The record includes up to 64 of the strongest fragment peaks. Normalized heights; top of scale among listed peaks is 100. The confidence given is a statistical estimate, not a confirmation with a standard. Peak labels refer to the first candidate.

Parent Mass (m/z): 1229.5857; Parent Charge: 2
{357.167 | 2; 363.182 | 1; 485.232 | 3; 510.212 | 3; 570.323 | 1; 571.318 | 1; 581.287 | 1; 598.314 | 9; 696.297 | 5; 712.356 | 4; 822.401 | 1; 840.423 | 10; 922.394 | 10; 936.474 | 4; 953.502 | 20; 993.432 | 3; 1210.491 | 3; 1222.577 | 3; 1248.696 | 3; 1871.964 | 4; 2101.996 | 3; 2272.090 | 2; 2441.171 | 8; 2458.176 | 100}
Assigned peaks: 363.182 y3, 485.232 b5, 570.323 a6, 581.287 b6-17, 598.314 b6, 696.297 y5, 712.356 b7, 822.401 b8-18, 840.423 b8, 922.394 y7, 936.474 b9-17, 953.502 b9, 993.432 y8, 1210.491 y10, 1248.696 b12, 2101.996 y18, 2272.090 y20, 2458.176 precursor
Interpretation: DAGLQINQLPVVGC[+57.0215]APEWM[+15.9949]SEK
Estimated confidence: confident
Monoisotopic mass: 2457.1668 Da
Error: -4.1 ppm
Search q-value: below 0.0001
Precursor neutral mass: 2457.157 Da

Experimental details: Digested with trypsin.